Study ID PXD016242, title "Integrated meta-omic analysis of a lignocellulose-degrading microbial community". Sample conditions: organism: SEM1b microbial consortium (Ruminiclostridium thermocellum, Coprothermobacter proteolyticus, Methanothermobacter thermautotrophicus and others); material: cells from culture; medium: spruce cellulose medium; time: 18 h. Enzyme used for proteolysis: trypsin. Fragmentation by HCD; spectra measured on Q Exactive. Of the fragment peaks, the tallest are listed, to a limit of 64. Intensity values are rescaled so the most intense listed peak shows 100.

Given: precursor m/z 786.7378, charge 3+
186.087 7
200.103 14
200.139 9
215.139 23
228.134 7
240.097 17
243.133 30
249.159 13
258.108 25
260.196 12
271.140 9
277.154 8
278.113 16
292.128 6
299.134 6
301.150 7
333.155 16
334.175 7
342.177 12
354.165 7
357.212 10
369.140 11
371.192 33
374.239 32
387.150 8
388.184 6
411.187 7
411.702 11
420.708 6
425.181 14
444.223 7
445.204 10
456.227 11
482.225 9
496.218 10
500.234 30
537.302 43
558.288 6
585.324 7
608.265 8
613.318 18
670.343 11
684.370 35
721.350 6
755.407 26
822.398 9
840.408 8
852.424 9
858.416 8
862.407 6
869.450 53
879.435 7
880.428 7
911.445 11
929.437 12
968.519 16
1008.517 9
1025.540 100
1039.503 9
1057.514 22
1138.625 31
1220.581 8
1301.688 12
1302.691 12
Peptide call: none found